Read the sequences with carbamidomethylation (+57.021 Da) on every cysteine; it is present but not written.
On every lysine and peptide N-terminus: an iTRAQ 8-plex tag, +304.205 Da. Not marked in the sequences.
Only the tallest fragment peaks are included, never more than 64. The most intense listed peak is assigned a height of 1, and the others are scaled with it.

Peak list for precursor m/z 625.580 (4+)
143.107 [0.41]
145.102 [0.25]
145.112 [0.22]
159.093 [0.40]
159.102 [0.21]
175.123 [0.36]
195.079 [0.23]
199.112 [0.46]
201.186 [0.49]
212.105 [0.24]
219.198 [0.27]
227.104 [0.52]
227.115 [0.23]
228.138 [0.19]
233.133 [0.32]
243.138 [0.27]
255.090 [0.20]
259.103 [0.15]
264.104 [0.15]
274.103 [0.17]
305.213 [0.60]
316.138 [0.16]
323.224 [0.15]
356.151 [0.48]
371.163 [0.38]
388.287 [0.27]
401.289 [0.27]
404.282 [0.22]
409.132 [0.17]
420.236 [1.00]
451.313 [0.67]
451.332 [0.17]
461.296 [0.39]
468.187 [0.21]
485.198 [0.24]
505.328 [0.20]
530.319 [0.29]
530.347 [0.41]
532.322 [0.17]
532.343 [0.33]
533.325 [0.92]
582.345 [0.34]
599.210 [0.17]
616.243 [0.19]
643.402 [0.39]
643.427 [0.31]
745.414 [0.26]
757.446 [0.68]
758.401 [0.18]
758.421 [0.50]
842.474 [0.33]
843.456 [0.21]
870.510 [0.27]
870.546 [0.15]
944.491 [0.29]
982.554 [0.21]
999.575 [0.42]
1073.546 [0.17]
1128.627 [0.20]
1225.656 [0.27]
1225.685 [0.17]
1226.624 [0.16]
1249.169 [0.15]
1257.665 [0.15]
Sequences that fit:
1. DIPQWELAAEVTPYMK, 99%
Elemental formula: C101[13C]14H179N25[15N]2O32S
Calculated mass: 2498.3341 Da
Explained intensity: 19%
Bonds covered: 7 of 15
Observed mass: 2498.291 Da
Annotated peaks: 159.093 = immonium W, 420.236 = b1, 451.313 = y1, 505.328 = a2, 745.414 = y3, 758.421 = b4, 842.474 = y4, 1073.546 = b6, 1257.665 = b8

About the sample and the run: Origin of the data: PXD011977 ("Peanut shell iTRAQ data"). Origin (species): Arachis hypogaea. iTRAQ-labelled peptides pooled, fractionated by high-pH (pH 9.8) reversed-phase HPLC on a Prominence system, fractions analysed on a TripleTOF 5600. Recorded for this sample: run type: fraction series; material: shell; extract: high-pH reversed-phase peptide fraction; itraq channels: mixed treatment conditions. The enzyme used for digestion was trypsin. The mass spectrometer was TripleTOF 5600.